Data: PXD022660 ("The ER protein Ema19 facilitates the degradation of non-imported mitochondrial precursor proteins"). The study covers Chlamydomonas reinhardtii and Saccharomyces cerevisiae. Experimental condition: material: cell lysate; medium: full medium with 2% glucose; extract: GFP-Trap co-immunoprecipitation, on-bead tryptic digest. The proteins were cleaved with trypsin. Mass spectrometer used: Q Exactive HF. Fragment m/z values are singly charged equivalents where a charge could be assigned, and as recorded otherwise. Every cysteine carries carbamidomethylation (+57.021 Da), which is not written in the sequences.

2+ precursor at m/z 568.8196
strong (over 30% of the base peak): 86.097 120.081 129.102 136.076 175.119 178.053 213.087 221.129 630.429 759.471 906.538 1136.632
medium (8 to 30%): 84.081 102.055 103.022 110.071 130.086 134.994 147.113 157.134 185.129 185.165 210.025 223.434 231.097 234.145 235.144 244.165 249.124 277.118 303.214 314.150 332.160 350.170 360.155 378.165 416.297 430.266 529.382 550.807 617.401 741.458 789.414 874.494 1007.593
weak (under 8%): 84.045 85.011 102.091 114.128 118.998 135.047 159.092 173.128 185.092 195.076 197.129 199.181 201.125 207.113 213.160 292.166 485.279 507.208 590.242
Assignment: (ac)-STFETLIKR
Confidence: 0.99
Precursor error: +0.8 ppm
Intensity explained: 62%
Bonds covered: 8 of 8
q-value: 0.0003
Species: Saccharomyces cerevisiae
Order taken from the database: none
Fragment ions:
mz,ion
175.119,y1
303.214,y2
416.297,y3
529.382,y4
630.429,y5
759.471,y6
906.538,y7
1007.593,y8
231.097,b2
378.165,b3
507.208,b4
741.458,y6-H2O
213.087,b2-H2O
360.155,b3-H2O
590.242,b5-H2O
102.055,a1
350.170,a3
1136.632,prec
221.129,internal TF-CO
249.124,internal TF
277.118,internal FE
84.045,immonium E-H2O
84.081,immonium K-NH3
86.097,immonium L/I
120.081,immonium F